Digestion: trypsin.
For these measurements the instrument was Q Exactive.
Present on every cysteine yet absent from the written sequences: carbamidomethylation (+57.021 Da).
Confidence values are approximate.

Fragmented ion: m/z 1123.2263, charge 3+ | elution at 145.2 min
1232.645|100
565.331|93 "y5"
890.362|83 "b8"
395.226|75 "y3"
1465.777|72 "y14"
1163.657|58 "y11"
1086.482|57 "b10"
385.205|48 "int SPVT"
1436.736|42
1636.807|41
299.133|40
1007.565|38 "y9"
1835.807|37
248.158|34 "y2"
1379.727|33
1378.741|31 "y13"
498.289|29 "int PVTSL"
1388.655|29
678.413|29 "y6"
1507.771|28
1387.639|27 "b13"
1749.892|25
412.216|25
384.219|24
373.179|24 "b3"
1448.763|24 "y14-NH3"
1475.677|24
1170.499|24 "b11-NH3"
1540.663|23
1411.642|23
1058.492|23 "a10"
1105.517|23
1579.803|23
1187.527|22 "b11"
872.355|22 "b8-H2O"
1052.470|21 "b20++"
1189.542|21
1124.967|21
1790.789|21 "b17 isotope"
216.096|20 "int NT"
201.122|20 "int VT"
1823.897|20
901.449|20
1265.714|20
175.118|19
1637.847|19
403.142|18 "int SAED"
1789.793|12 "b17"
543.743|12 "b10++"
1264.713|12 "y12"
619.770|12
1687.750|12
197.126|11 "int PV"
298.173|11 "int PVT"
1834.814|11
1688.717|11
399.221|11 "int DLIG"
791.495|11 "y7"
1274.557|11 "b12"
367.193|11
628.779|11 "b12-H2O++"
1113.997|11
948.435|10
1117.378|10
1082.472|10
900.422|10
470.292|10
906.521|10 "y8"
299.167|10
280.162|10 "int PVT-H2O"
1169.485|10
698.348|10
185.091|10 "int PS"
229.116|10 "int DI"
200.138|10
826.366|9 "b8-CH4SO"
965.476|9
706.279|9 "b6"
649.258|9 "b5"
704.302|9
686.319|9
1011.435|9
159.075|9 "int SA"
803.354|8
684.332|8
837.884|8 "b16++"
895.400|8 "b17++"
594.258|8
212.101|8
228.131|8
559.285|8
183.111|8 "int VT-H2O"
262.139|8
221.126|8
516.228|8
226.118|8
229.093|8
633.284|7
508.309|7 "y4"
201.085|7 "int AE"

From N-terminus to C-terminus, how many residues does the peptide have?
32 residues in total.

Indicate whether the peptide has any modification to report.
Yes, report oxidation on M4.

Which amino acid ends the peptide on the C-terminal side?
The residue is lysine (K).

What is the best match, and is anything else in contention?
RTDM[+15.9949]EGPSPVTSLSAEDISNTGVTDLIGLFTK
Match probability: 0.99

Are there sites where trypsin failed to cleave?
1 altogether: after R1.

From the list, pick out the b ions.
b3, b5, b6, b8, b10, b11, b12, b13, b16, b17 and b20.